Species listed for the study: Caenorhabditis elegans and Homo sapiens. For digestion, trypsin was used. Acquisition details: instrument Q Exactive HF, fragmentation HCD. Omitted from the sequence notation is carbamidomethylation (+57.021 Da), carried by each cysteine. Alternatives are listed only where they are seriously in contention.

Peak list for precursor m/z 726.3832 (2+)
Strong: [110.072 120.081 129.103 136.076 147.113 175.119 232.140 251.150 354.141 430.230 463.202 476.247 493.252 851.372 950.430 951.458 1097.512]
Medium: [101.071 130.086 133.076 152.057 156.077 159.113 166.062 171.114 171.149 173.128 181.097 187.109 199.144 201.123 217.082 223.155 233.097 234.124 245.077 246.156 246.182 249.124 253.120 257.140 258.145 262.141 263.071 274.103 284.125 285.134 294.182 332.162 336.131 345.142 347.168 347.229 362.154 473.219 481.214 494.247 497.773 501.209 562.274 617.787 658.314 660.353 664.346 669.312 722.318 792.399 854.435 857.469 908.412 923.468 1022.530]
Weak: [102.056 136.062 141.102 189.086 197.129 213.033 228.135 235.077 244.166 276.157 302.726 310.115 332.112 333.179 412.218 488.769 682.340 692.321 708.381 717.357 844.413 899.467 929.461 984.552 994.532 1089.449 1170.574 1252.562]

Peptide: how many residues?
Peptide length = 14 residues.

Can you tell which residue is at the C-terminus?
That is lysine (K).

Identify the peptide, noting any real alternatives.
1. TDGALHTVQVPADK | 99%

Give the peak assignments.
101.071: immonium Q, 110.072: immonium H, 129.103: y1-H2O, 130.086: y1-NH3, 147.113: y1, 189.086: a2, 217.082: b2, 262.141: y2, 274.103: b3, 284.125: internal PAD, 333.179: y3, 345.142: b4, 412.218: y4-H2O, 430.230: y4, 488.769: y9-H2O 2+, 497.773: y9 2+, 857.469: y8, 923.468: b9, 994.532: y9, 1022.530: b10

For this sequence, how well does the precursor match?
theoretical_mz=726.3781; error=+7.0 ppm.

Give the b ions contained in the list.
b2, b3, b4, b9 and b10.

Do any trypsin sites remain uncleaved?
It has none.